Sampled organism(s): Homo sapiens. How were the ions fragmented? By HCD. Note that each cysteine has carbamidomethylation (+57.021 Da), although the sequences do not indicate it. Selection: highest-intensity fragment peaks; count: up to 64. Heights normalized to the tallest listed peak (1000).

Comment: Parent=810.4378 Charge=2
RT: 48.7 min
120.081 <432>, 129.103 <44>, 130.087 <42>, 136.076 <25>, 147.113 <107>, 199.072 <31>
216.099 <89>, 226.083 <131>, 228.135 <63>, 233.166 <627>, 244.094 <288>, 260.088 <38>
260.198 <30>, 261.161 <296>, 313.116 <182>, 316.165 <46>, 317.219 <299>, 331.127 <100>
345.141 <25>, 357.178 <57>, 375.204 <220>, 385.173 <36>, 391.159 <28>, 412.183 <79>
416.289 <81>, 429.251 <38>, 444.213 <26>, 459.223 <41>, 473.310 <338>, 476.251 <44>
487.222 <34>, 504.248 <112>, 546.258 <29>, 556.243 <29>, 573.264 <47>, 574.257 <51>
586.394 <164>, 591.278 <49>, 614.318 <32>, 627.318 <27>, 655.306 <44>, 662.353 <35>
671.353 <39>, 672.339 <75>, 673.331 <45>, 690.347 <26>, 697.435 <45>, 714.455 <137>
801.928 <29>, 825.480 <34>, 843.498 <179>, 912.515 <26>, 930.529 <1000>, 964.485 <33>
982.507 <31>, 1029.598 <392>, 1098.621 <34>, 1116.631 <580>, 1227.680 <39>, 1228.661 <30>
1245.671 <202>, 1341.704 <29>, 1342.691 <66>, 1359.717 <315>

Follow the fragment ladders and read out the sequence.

The precursor ion (m/z 810.4378, charge 2+) has a neutral mass of 1618.861 Da.

Series: y; read from: C-terminus; start: water plus a proton (19.018):
y1 147.113: +128.095 = K
y2 260.198: +113.085 = L/I
y3 317.219: +57.021 = G
y4 416.289: +99.070 = V
y5 473.310: +57.021 = G
y6 586.394: +113.084 = L/I
y7 714.455: +128.061 = Q
y8 843.498: +129.043 = E
y9 930.529: +87.031 = S
y10 1029.598: +99.069 = V
y11 1116.631: +87.033 = S
y12 1245.671: +129.040 = E
y13 1359.717: +114.046 = N
From the last y ion to the intact peptide (MH+): 260.15 = a gap that may be F + L/I (this step gives no order)

b ladder as read from the N-terminus, with a proton (1.007) as the base:
b2 261.161: +260.154 = a gap that may be F + L/I (this step gives no order)
b3 375.204: +114.043 = N
b4 504.248: +129.044 = E
b5 591.278: +87.030 = S
b6 690.347: +99.069 = V

Putting the steps together: (260.154 Da)NESVSEQLGVGLK. This is not a full sequence. I and L are not distinguished.

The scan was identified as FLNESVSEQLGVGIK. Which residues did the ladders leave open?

260.154: FL, 260.152 by calculation
Its calculated mass is 1618.857 Da, and the precursor gives 1618.861.

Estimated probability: 99%
Fragment assignments:
  120.08 F immonium
  129.10 y1-H2O
  130.09 y1-NH3
  147.11 y1
  216.10 int. NE-CO
  226.08 int. NE-H2O
  228.14 int. LN
  233.17 a2
  244.09 int. NE
  260.20 y2
  261.16 b2
  313.12 int. NES-H2O
  317.22 y3
  331.13 int. NES
  345.14 int. SEQ
  357.18 int. LNE
  375.20 b3
  416.29 y4
  444.21 int. LNES
  473.31 y5
  476.25 a4
  487.22 b4-NH3
  504.25 b4
  573.26 b5-H2O
  574.26 b5-NH3
  586.39 y6
  591.28 b5
  662.35 a6
  671.35 y13-H2O^2+
  672.34 b6-H2O
  690.35 b6
  714.46 y7
  801.93 p-NH3^2+
  825.48 y8-H2O
  843.50 y8
  912.52 y9-H2O
  930.53 y9
  1029.60 y10
  1098.62 y11-H2O
  1116.63 y11
  1245.67 y12
  1341.70 y13-H2O
  1359.72 y13